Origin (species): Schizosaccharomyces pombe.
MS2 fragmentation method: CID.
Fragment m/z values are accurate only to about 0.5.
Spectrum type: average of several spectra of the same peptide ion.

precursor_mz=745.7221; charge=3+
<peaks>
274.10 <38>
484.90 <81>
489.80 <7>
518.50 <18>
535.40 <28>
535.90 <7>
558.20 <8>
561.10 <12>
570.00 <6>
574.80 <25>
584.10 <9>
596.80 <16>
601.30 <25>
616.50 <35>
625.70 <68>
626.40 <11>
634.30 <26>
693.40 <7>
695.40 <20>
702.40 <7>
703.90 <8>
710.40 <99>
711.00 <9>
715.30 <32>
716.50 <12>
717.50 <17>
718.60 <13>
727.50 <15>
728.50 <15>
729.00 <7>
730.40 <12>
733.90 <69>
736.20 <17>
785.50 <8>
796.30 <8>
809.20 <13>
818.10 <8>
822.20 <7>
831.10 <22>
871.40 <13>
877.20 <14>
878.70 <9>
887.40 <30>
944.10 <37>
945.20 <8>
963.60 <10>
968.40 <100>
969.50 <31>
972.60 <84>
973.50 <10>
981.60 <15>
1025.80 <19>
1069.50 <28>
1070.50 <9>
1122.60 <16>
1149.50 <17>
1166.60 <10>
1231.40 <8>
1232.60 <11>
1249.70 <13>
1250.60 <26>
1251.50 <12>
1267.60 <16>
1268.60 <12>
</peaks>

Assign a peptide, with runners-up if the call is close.
QGYIINLGHGITPGVNPDDVR
Estimated confidence: firm, 99%

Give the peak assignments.
274.10 = y2+ | 484.90 = y9++ | 489.80 = b9-H2O++ | 535.40 = y10++ | 558.20 = b5-NH3+ | 574.80 = b11-H2O++ | 601.30 = y5+ | 634.30 = b12++ | 702.40 = b14-H2O++ | 715.30 = y6+ | 717.50 = y14++ | 818.10 = b16++ | 831.10 = y16++ | 871.40 = y8+ | 887.40 = y17++ | 944.10 = y18++ | 968.40 = y9+ | 969.50 = y9+ isotope | 972.60 = b19-H2O++ | 981.60 = b19++ | 1025.80 = y19++ | 1069.50 = y10+ | 1070.50 = y10+ isotope | 1166.60 = b11+ | 1267.60 = b12+ | 1268.60 = b12+ isotope

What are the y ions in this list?
y2, y5, y6, y8, y9, y10, y14, y16, y17, y18 and y19.

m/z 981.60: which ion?
At m/z 981.60: b19++, corresponding to the first 19 residues (QGYIINLGHGITPGVNPDD), charge 2+.

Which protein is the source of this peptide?
Uroporphyrinogen decarboxylase (hem12, Q9USJ5), residues 327 to 347.

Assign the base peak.
m/z 968.40 represents y9+, namely the last 9 residues (PGVNPDDVR), charge 1+.